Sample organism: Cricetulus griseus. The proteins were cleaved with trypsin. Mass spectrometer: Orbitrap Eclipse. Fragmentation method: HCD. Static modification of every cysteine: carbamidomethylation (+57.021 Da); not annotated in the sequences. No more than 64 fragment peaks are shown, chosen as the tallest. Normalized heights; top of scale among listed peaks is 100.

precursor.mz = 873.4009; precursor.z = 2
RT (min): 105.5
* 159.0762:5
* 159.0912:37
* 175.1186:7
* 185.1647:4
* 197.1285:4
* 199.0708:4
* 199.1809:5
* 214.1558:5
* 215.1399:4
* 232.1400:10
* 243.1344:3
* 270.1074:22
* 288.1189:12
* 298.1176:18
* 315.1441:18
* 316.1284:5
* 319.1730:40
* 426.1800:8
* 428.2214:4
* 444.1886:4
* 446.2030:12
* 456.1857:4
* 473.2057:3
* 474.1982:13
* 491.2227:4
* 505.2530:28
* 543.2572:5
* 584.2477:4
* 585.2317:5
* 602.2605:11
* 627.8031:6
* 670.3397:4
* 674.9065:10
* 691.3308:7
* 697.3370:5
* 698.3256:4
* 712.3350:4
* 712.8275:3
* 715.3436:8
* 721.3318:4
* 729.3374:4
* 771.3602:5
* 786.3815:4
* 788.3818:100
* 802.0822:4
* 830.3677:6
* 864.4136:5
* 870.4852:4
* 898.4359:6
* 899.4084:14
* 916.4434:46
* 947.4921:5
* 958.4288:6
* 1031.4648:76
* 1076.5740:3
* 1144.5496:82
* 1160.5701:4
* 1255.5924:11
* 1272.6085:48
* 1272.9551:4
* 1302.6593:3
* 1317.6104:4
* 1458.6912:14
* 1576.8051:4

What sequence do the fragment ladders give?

Precursor (2+) at m/z 873.4009: neutral mass 1744.787 Da.

y series, read from the C-terminus, starting from water plus a proton (19.018):
y1 175.1186: +156.1008 = R
y2 232.1400: +57.0214 = G
y3 319.1730: +87.0330 = S
y4 505.2530: +186.0800 = W
y5 691.3308: +186.0778 = W
y6 788.3818: +97.0510 = P
y7 916.4434: +128.0616 = Q
y8 1031.4648: +115.0214 = D
y9 1144.5496: +113.0848 = L/I
y10 1272.6085: +128.0589 = Q
y11 1458.6912: +186.0827 = W
Step from the final y ion to the whole peptide (MH+): 287.10 = unidentified residues

Beginning at a proton (1.007), read the b ions from the N-terminus:
b2 159.0762: +158.0689 = maybe A + S, or G + T; order not shown
b3 288.1189: +129.0427 = E
b4 474.1982: +186.0793 = W
b5 602.2605: +128.0623 = Q
b6 715.3436: +113.0831 = L/I
b7 830.3677: +115.0241 = D
b8 958.4288: +128.0611 = Q

Combined: {158.0689}EWQLDQPWWSGR. These steps give only the mass of each gap. Read L as L or I.

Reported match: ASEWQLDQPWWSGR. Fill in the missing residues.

The gap of 158.0689 is AS, calculated 158.069.
Calculated mass 1744.796 Da; observed 1744.787 Da.

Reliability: secure, 99%
Peak identities: 159.08: b2 | 159.09: imm(W) | 175.12: y1 | 232.14: y2 | 270.11: b3-H2O | 288.12: b3 | 298.12: internal-EW-H2O | 315.14: internal-WQ | 316.13: internal-EW | 319.17: y3 | 426.18: internal-EWQ-H2O | 444.19: internal-EWQ | 446.20: a4 | 456.19: b4-H2O | 474.20: b4 | 505.25: y4 | 543.26: internal-WQLD | 584.25: b5-H2O | 585.23: b5-NH3 | 602.26: b5 | 627.80: y10-H2O²⁺ | 691.33: y5 | 697.34: b6-H2O | 715.34: b6 | 721.33: y11-NH3²⁺ | 771.36: y6-NH3 | 788.38: y6 | 830.37: b7 | 898.44: y7-H2O | 899.41: y7-NH3 | 916.44: y7 | 958.43: b8 | 1031.46: y8 | 1144.55: y9 | 1255.59: y10-NH3 | 1272.61: y10 | 1458.69: y11